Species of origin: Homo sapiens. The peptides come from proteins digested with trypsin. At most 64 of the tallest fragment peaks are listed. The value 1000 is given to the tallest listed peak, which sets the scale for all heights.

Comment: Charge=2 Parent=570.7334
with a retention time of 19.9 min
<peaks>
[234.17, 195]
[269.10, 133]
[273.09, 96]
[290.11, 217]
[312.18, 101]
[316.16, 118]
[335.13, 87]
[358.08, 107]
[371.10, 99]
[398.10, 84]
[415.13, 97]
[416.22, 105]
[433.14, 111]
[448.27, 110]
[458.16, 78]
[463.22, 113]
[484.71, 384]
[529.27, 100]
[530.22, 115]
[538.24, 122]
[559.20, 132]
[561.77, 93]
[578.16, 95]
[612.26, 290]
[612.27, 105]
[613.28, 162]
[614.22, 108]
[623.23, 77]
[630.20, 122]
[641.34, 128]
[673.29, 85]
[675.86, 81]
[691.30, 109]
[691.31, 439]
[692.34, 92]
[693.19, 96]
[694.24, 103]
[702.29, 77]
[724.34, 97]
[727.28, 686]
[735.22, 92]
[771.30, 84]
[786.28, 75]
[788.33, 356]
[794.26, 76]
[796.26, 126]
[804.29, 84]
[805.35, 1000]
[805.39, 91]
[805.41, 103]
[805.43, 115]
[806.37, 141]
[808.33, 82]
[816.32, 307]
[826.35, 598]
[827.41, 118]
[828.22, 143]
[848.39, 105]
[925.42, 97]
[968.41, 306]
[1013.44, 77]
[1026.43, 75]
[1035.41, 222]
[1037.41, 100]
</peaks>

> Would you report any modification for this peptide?
Yes, it bears phosphorylation on Y5.

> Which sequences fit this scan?
DGYNY(ph)TLSK
How sure: 99%

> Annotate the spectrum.
335.13: internal GYN
433.14: b4-NH3
448.27: y4
484.71: y7²⁺
578.16: internal GYNY(ph)
673.29: y5-H2O
691.31: y5
693.19: b5
788.33: y6-NH3
805.35: y6
968.41: y7

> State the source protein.
Protein S100-A11 (S100A11, P31949), residues 28 to 36.